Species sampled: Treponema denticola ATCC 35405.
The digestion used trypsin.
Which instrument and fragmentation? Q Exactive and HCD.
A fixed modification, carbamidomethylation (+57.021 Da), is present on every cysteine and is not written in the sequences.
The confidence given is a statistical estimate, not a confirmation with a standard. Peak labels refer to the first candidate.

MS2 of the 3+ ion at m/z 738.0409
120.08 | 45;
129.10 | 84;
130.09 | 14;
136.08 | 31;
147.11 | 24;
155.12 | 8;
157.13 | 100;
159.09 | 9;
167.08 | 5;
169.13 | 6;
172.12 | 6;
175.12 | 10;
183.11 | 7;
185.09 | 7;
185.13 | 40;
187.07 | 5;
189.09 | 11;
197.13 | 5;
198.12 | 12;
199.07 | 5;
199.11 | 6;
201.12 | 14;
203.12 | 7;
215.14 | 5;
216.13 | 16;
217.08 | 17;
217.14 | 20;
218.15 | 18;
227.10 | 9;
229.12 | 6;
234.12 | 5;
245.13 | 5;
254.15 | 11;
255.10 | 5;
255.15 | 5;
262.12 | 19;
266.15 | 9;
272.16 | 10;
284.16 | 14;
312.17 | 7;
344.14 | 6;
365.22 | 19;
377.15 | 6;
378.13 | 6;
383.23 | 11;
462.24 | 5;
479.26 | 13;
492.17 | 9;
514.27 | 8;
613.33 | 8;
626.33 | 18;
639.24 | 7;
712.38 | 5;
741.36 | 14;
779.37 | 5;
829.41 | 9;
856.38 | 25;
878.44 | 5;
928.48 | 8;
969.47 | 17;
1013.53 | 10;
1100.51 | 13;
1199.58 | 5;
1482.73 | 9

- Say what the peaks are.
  {"147.11": "y1 +K", "218.15": "y2 +A", "365.22": "y3 +F", "183.11": "y3++", "479.26": "y4 +N", "626.33": "y5 +F", "741.36": "y6 +D", "856.38": "y7 +D", "969.47": "y8 +I", "1100.51": "y9 +M", "1199.58": "y10 +V", "1482.73": "y13 +PSV", "185.13": "b2 +AL", "272.16": "b3 +S", "1013.53": "b11", "129.10": "y1-H2O", "130.09": "y1-NH3", "201.12": "y2-NH3", "462.24": "y4-NH3", "254.15": "b3-H2O", "157.13": "a2", "167.08": "internal PS-H2O", "185.09": "internal PS", "187.07": "internal EG", "189.09": "internal SE-CO", "198.12": "internal SK-H2O", "199.07": "internal SE-H2O", "216.13": "internal SK", "217.08": "internal SE", "217.14": "internal MI-CO", "229.12": "internal ID", "234.12": "internal FN-CO", "245.13": "internal MI", "262.12": "internal FN", "266.15": "internal PSV-H2O", "284.16": "internal PSV", "344.14": "internal IDD", "377.15": "internal DFN", "378.13": "internal DDF", "383.23": "internal PSVV", "492.17": "internal DDFN", "514.27": "internal PSVVM", "120.08": "F immonium"}

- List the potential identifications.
  ALSEGGSKPSVVMIDDFNFAK (near certain)

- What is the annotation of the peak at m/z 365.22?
  The ion y3 gives the peak at m/z 365.22; it corresponds to the last 3 residues (FAK), charge 1+.